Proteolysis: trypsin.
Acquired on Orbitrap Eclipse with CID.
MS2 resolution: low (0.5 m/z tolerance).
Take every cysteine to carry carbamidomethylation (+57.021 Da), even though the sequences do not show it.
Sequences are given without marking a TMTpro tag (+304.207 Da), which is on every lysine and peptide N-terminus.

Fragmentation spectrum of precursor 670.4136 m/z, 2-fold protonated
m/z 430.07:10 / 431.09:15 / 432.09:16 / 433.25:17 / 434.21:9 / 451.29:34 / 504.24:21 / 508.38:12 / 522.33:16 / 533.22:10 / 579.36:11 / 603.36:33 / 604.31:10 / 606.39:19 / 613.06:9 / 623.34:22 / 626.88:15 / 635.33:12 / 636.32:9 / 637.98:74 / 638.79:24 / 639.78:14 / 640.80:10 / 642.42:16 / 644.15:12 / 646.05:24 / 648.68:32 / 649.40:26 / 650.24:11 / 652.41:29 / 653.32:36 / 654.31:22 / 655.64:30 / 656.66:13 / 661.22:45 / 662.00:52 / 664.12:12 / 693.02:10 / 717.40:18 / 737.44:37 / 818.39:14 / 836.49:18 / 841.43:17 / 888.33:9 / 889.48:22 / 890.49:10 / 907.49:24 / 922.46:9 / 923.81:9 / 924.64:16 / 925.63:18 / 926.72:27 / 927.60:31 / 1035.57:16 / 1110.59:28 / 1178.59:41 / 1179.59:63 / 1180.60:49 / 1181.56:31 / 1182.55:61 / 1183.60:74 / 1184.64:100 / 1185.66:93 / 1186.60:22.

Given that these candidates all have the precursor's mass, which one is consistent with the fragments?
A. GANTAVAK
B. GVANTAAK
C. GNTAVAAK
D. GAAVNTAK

Candidate D: GAAVNTAK.

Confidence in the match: very high, 99%
Fragment assignments: p-H2O(2+) = 661.22 | y(4) = 737.44 | y(1) = 451.29 | b(4) = 603.36 | y(6) = 907.49 | y(3) = 623.34 | b(7) = 889.48 | b(3) = 504.24 | y(3)-NH3 = 606.39 | y(5) = 836.49 | b(5) = 717.40 | b(2) = 433.25 | y(2) = 522.33 | b(6) = 818.39 | b(4) iso1 = 604.31 | b(7) iso1 = 890.49